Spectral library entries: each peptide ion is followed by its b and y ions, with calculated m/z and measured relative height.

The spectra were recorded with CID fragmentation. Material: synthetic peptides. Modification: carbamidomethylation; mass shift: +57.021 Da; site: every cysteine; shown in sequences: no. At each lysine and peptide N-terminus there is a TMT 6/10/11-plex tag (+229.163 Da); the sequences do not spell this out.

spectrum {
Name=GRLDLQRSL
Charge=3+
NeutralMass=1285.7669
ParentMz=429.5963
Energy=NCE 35
m/z: 222.150 | ab: 6.5 | id: b2(2+)
m/z: 287.192 | ab: 12.9 | id: b1
m/z: 336.206 | ab: 100.0 | id: b4(2+)
m/z: 375.235 | ab: 6.5 | id: y3
m/z: 456.777 | ab: 6.5 | id: b6(2+)
m/z: 503.294 | ab: 16.1 | id: y4
m/z: 556.377 | ab: 3.2 | id: b3
m/z: 616.378 | ab: 41.9 | id: y5
}

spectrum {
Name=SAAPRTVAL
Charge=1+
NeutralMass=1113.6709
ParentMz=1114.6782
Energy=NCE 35
m/z: 317.202 | ab: 6.0 | id: b1
m/z: 388.239 | ab: 38.0 | id: b2
m/z: 459.276 | ab: 100.0 | id: b3
m/z: 556.329 | ab: 3.0 | id: b4
m/z: 559.356 | ab: 2.0 | id: y5
m/z: 656.409 | ab: 53.0 | id: y6
m/z: 712.430 | ab: 43.0 | id: b5
m/z: 727.446 | ab: 24.0 | id: y7
m/z: 798.483 | ab: 24.0 | id: y8
m/z: 813.478 | ab: 20.0 | id: b6
m/z: 912.546 | ab: 25.0 | id: b7
m/z: 983.584 | ab: 73.0 | id: b8
}

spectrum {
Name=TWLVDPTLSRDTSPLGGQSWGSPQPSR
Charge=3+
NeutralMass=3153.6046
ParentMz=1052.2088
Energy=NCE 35
m/z: 517.297 | ab: 6.9 | id: b2
m/z: 630.381 | ab: 10.3 | id: b3
m/z: 671.347 | ab: 3.4 | id: y6
m/z: 728.369 | ab: 3.4 | id: y7
m/z: 729.450 | ab: 10.3 | id: b4
m/z: 757.414 | ab: 10.3 | id: b11(2+)
m/z: 844.477 | ab: 100.0 | id: b5
m/z: 1214.129 | ab: 6.9 | id: b20(2+)
m/z: 1243.581 | ab: 6.9 | id: y12
m/z: 1263.123 | ab: 6.9 | id: y24(2+)
m/z: 1319.665 | ab: 6.9 | id: y25(2+)
m/z: 1398.794 | ab: 3.4 | id: b10
m/z: 1412.704 | ab: 10.3 | id: y26(2+)
m/z: 1453.718 | ab: 6.9 | id: y14
m/z: 1641.798 | ab: 10.3 | id: y16
}

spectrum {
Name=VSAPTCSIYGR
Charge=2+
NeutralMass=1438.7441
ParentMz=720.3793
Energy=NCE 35
m/z: 329.239 | ab: 29.0 | id: b1
m/z: 378.179 | ab: 8.0 | id: y6(2+)
m/z: 395.204 | ab: 4.0 | id: y3
m/z: 416.271 | ab: 36.0 | id: b2
m/z: 477.229 | ab: 2.0 | id: y8(2+)
m/z: 487.308 | ab: 38.0 | id: b3
m/z: 508.288 | ab: 4.0 | id: y4
m/z: 512.748 | ab: 2.0 | id: y9(2+)
m/z: 556.264 | ab: 1.0 | id: y10(2+)
m/z: 584.361 | ab: 3.0 | id: b4
m/z: 595.320 | ab: 6.0 | id: y5
m/z: 685.408 | ab: 6.0 | id: b5
m/z: 755.350 | ab: 4.0 | id: y6
m/z: 845.439 | ab: 7.0 | id: b6
m/z: 856.398 | ab: 4.0 | id: y7
m/z: 932.471 | ab: 19.0 | id: b7
m/z: 953.451 | ab: 81.0 | id: y8
m/z: 1024.488 | ab: 26.0 | id: y9
m/z: 1045.555 | ab: 21.0 | id: b8
m/z: 1111.520 | ab: 100.0 | id: y10
m/z: 1208.618 | ab: 7.0 | id: b9
m/z: 1265.640 | ab: 13.0 | id: b10
}

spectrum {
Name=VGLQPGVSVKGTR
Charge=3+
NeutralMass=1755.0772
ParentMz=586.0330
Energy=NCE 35
m/z: 175.119 | ab: 3.3 | id: y1
m/z: 329.239 | ab: 13.1 | id: b1
m/z: 333.188 | ab: 4.9 | id: y3
m/z: 345.727 | ab: 1.6 | id: y4(2+)
m/z: 386.260 | ab: 9.8 | id: b2
m/z: 395.261 | ab: 3.3 | id: y5(2+)
m/z: 438.777 | ab: 6.6 | id: y6(2+)
m/z: 488.311 | ab: 3.3 | id: y7(2+)
m/z: 499.344 | ab: 22.9 | id: b3
m/z: 516.822 | ab: 11.5 | id: y8(2+)
m/z: 565.348 | ab: 100.0 | id: y9(2+)
m/z: 627.403 | ab: 63.9 | id: b4
m/z: 629.377 | ab: 11.5 | id: y10(2+)
m/z: 685.919 | ab: 4.9 | id: y11(2+)
m/z: 690.446 | ab: 6.6 | id: y4
m/z: 712.456 | ab: 13.1 | id: b10(2+)
m/z: 714.430 | ab: 78.7 | id: y12(2+)
m/z: 724.456 | ab: 1.6 | id: b5
m/z: 740.966 | ab: 8.2 | id: b11(2+)
m/z: 781.477 | ab: 14.8 | id: b6
m/z: 789.514 | ab: 3.3 | id: y5
m/z: 791.490 | ab: 37.7 | id: b12(2+)
m/z: 876.546 | ab: 9.8 | id: y6
m/z: 880.545 | ab: 4.9 | id: b7
m/z: 967.577 | ab: 1.6 | id: b8
m/z: 975.615 | ab: 3.3 | id: y7
m/z: 1032.636 | ab: 3.3 | id: y8
m/z: 1129.689 | ab: 22.9 | id: y9
}

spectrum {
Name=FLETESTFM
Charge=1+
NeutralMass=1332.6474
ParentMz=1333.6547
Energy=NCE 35
m/z: 377.239 | ab: 4.1 | id: b1
m/z: 490.323 | ab: 16.4 | id: b2
m/z: 619.365 | ab: 50.7 | id: b3
m/z: 720.413 | ab: 30.1 | id: b4
m/z: 844.339 | ab: 1.4 | id: y7
m/z: 849.456 | ab: 100.0 | id: b5
m/z: 936.488 | ab: 72.6 | id: b6
m/z: 957.423 | ab: 2.7 | id: y8
m/z: 1037.535 | ab: 95.9 | id: b7
m/z: 1184.604 | ab: 97.3 | id: b8
}

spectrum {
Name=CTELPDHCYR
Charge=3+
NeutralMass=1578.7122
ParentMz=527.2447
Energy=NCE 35
m/z: 175.119 | ab: 2.0 | id: y1
m/z: 318.140 | ab: 33.0 | id: y4(2+)
m/z: 338.182 | ab: 5.0 | id: y2
m/z: 375.653 | ab: 4.0 | id: y5(2+)
m/z: 390.201 | ab: 3.0 | id: b1
m/z: 424.179 | ab: 49.0 | id: y6(2+)
m/z: 480.721 | ab: 58.0 | id: y7(2+)
m/z: 491.249 | ab: 10.0 | id: b2
m/z: 498.213 | ab: 21.0 | id: y3
m/z: 541.761 | ab: 3.0 | id: b7(2+)
m/z: 620.291 | ab: 100.0 | id: b3
m/z: 621.776 | ab: 28.0 | id: b8(2+)
m/z: 635.272 | ab: 25.0 | id: y4
m/z: 703.308 | ab: 3.0 | id: b9(2+)
m/z: 733.375 | ab: 55.0 | id: b4
m/z: 750.299 | ab: 14.0 | id: y5
m/z: 830.428 | ab: 3.0 | id: b5
m/z: 847.352 | ab: 37.0 | id: y6
m/z: 945.455 | ab: 10.0 | id: b6
m/z: 960.436 | ab: 1.0 | id: y7
}

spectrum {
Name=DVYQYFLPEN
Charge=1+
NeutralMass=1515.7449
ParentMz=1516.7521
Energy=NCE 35
m/z: 444.266 | ab: 1.0 | id: b2
m/z: 607.329 | ab: 5.0 | id: b3
m/z: 735.387 | ab: 16.0 | id: b4
m/z: 898.451 | ab: 28.0 | id: b5
m/z: 1045.519 | ab: 63.0 | id: b6
m/z: 1158.603 | ab: 100.0 | id: b7
m/z: 1255.656 | ab: 1.0 | id: b8
m/z: 1384.699 | ab: 9.0 | id: b9
}

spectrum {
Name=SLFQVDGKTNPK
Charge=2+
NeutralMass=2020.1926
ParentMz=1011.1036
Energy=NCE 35
m/z: 317.202 | ab: 3.0 | id: b1
m/z: 376.276 | ab: 5.0 | id: y1
m/z: 430.286 | ab: 6.0 | id: b2
m/z: 473.328 | ab: 29.0 | id: y2
m/z: 551.853 | ab: 38.0 | id: y6(2+)
m/z: 577.355 | ab: 10.0 | id: b3
m/z: 587.371 | ab: 6.0 | id: y3
m/z: 609.366 | ab: 2.0 | id: y7(2+)
m/z: 658.901 | ab: 2.0 | id: y8(2+)
m/z: 688.419 | ab: 8.0 | id: y4
m/z: 705.413 | ab: 19.0 | id: b4
m/z: 717.922 | ab: 2.0 | id: b9(2+)
m/z: 722.930 | ab: 2.0 | id: y9(2+)
m/z: 774.943 | ab: 17.0 | id: b10(2+)
m/z: 796.464 | ab: 7.0 | id: y10(2+)
m/z: 804.482 | ab: 10.0 | id: b5
m/z: 823.469 | ab: 5.0 | id: b11(2+)
m/z: 853.006 | ab: 7.0 | id: y11(2+)
m/z: 919.509 | ab: 100.0 | id: b6
m/z: 976.530 | ab: 3.0 | id: b7
m/z: 1045.677 | ab: 2.0 | id: y5
m/z: 1102.698 | ab: 99.0 | id: y6
m/z: 1217.725 | ab: 17.0 | id: y7
m/z: 1316.794 | ab: 9.0 | id: y8
m/z: 1333.788 | ab: 9.0 | id: b8
m/z: 1434.836 | ab: 5.0 | id: b9
m/z: 1444.852 | ab: 7.0 | id: y9
m/z: 1548.879 | ab: 25.0 | id: b10
m/z: 1591.921 | ab: 4.0 | id: y10
m/z: 1705.005 | ab: 1.0 | id: y11
}